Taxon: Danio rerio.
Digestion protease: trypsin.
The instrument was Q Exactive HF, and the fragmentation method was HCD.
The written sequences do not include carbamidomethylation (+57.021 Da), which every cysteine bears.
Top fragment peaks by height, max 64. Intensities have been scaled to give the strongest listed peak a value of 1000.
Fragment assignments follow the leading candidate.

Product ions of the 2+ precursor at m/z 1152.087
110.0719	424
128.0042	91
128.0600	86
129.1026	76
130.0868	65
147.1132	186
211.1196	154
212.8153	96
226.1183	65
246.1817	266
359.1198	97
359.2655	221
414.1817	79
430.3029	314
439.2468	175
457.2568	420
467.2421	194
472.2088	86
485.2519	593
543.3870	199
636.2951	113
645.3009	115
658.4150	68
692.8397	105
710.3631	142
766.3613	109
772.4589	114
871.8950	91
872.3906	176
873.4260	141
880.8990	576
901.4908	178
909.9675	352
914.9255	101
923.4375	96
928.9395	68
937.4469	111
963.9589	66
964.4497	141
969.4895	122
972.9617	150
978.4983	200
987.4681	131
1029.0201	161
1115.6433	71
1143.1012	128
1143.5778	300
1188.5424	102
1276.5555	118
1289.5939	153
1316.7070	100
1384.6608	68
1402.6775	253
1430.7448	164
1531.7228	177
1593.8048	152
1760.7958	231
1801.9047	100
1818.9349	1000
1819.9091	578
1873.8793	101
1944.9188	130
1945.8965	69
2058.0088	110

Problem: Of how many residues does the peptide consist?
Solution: Residues: 20.

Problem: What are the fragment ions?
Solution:
147.1132 → y1
246.1817 → y2
359.2655 → y3
430.3029 → y4
543.3870 → y5
658.4150 → y6
772.4589 → y7
1115.6433 → y10
1316.7070 → y12
1430.7448 → y13
1593.8048 → y14
1818.9349 → y16
909.9675 → y16++
978.4983 → y17++
1029.0201 → y18++
485.2519 → b4
710.3631 → b6
873.4260 → b7
987.4681 → b8
1188.5424 → b10
1289.5939 → b11
645.3009 → b11++
1402.6775 → b12
1531.7228 → b13
766.3613 → b13++
1760.7958 → b15
880.8990 → b15++
1873.8793 → b16
937.4469 → b16++
1944.9188 → b17
972.9617 → b17++
2058.0088 → b18
129.1026 → y1-H2O
130.0868 → y1-NH3
1801.9047 → y16-NH3
969.4895 → y17-H2O++
467.2421 → b4-H2O
636.2951 → b11-H2O++
1384.6608 → b12-H2O
692.8397 → b12-H2O++
871.8950 → b15-H2O++
872.3906 → b15-NH3++
963.9589 → b17-H2O++
964.4497 → b17-NH3++
457.2568 → a4
1143.5778 → parent-NH3++
226.1183 → PQ internal
359.1198 → END internal
110.0719 → immonium H

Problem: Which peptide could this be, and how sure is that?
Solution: VFTHPQYNSNTIENDIALVK (prob. 99%)

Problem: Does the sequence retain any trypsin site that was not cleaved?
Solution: None present.

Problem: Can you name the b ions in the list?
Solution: b4, b6, b7, b8, b10, b11, b12, b13, b15, b16, b17 and b18.

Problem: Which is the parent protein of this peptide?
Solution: chymotrypsin (ctrb.3, Q561U4), residues 108 to 127.

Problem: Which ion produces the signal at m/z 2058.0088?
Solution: Assignment for m/z 2058.0088: b18, i.e. the first 18 residues (VFTHPQYNSNTIENDIAL), charge 1+.